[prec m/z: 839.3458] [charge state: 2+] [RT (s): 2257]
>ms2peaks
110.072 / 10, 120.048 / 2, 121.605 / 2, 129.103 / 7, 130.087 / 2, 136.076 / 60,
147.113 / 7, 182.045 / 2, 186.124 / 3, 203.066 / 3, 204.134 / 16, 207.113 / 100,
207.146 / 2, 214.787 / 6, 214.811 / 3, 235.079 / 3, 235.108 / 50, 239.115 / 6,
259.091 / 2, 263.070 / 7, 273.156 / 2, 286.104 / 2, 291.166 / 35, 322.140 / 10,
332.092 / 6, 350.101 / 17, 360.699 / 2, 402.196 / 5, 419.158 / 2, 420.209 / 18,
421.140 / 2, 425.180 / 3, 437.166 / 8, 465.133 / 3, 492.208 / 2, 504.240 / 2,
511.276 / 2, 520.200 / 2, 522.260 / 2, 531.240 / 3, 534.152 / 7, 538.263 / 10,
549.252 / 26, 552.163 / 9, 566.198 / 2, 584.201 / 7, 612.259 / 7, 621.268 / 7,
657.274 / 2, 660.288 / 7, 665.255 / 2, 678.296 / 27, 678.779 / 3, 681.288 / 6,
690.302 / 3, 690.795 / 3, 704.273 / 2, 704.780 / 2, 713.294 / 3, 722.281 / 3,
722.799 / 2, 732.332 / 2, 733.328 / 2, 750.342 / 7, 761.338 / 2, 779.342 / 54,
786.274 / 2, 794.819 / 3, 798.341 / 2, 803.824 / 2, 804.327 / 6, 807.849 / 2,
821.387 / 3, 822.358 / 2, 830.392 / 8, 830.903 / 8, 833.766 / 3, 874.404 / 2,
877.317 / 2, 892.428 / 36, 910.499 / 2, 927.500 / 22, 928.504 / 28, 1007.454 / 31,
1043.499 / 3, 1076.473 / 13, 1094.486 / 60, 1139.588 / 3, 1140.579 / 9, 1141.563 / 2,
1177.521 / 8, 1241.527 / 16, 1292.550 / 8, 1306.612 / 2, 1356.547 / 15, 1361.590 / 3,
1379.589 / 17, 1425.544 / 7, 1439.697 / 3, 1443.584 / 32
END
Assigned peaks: 129.103 (y1-H2O), 130.087 (y1-NH3), 136.076 (immonium Y), 147.113 (y1), 186.124 (y2-H2O), 203.066 (int SD), 204.134 (y2), 207.113 (a2), 235.108 (b2), 259.091 (int EE), 263.070 (int DM[Oxidation]), 273.156 (y3-H2O), 291.166 (y3), 322.140 (b3), 332.092 (int SDM[Oxidation]-H2O), 350.101 (int SDM[Oxidation]), 402.196 (y4-H2O), 419.158 (b4-H2O), 420.209 (y4), 437.166 (b4), 465.133 (int DM[Oxidation]SD), 531.240 (y5-H2O), 549.252 (y5), 566.198 (b5-H2O), 584.201 (b5), 612.259 (y11-H2O++), 621.268 (y11++), 660.288 (y6-H2O), 678.296 (y6), 678.779 (y12++), 713.294 (y13-H2O++), 761.338 (y7-H2O), 779.342 (y7), 794.819 (y14-H2O++), 803.824 (y14++), 892.428 (y8), 1007.454 (y9), 1076.473 (y10-H2O), 1094.486 (y10), 1177.521 (y11-CH4SO), 1241.527 (y11), 1292.550 (y12-CH4SO), 1356.547 (y12), 1379.589 (y13-CH4SO), 1443.584 (y13)
Interpretation: AYSDM[Oxidation]SDLTEEESGK - firm
Formula: C67H104N16O32S | Monoisotopic mass: 1676.6723 Da | Intensity explained: 76% | Bond coverage: 14 of 14 | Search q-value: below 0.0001 | Protein match: Regulator of microtubule dynamics protein 3 (Rmdn3, Q3UJU9) | Species: Mus musculus | Neutral mass: 1676.677 Da | Residues the ladder does not order: none

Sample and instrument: Biological source: Mus musculus. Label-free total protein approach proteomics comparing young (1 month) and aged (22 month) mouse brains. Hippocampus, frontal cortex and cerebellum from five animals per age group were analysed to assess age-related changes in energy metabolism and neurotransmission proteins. Recorded for this sample: strain: C57BL/10J; extract: SDS lysate, MED FASP LysC and trypsin digest. Proteins were subjected to digestion with trypsin. MS/MS on Q Exactive HF, fragmentation by HCD.